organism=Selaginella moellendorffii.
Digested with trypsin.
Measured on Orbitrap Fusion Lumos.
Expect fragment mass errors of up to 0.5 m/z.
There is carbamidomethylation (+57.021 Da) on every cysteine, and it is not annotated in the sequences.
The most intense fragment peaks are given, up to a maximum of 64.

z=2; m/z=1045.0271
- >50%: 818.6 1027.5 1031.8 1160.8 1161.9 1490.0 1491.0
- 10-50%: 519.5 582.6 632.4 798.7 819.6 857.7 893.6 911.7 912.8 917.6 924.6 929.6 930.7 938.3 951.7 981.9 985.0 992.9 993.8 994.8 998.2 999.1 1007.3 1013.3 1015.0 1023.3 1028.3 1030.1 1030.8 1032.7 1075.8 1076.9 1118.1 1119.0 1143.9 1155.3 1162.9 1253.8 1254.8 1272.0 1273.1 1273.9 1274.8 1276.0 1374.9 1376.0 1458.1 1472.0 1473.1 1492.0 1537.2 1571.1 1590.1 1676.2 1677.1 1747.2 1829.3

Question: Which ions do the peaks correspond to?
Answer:
y5	519.5
y6	632.4
y7	818.6
y8	917.6
y9	1031.8
y10	1160.8
y11	1273.9
y12	1374.9
y13	1490.0
y16	1747.2
y17++	938.3
b12	1272.0
b13	1458.1
b14	1571.1
b6-H2O	582.6
b8-H2O	798.7
b9-H2O	911.7
b12-H2O	1253.8
y7 M+1	819.6
b9-H2O M+1	912.8
y9 M+1	1032.7
y10 M+1	1161.9
b12-H2O M+1	1254.8
b12 M+1	1273.1
y11 M+1	1274.8
y12 M+1	1376.0
y13 M+1	1491.0

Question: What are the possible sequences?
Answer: {"TLQASVDTIENVWLEEGGK": 0.99}

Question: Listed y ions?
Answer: y5, y6, y7, y8, y9, y10, y11, y12, y13, y16 and y17.

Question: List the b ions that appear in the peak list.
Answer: b12, b13 and b14.

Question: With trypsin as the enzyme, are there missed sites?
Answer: None present.